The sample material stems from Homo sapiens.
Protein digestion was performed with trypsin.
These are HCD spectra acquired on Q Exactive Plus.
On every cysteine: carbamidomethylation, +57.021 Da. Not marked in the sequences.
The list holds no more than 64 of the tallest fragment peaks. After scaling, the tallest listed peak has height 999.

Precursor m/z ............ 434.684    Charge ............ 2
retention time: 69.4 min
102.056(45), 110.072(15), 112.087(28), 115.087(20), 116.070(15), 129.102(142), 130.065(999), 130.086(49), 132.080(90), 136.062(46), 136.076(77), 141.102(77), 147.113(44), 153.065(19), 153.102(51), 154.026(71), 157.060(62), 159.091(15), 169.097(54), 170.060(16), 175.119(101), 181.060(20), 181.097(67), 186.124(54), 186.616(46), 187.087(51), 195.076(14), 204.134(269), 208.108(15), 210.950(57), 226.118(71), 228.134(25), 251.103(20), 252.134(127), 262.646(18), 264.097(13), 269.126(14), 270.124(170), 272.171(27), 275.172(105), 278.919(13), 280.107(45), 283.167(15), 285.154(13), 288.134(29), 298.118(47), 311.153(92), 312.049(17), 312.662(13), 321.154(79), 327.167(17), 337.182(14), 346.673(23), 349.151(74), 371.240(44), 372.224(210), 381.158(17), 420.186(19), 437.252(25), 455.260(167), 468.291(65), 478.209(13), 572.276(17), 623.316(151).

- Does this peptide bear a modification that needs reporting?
  Yes, it carries phosphorylation on T3.

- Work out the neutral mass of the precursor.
  The calculation (m/z − 1.00728) × 2 returns 867.353 Da.

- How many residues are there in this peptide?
  It has 7 residues.

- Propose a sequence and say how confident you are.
  EWT[Phospho]PAGK, confident, 99%

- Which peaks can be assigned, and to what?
  102.056 = a1 | 129.102 = y1-H2O | 130.086 = y1-NH3 | 147.113 = y1 | 159.091 = immonium W | 186.124 = y2-H2O | 186.616 = y4(2+) | 204.134 = y2 | 226.118 = int PAG | 228.134 = y5-H3PO4(2+) | 275.172 = y3 | 288.134 = a2 | 298.118 = b2-H2O | 372.224 = y4 | 455.260 = y5-H3PO4

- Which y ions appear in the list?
  y1, y2, y3 and y4.

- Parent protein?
  AP-3 complex subunit beta-1 (AP3B1, O00203), residues 659 to 665.

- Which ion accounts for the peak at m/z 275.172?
  The ion observed at m/z 275.172 is y3. It represents the last 3 residues (AGK), charge 1+.

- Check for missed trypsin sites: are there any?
  Missed cleavages: none.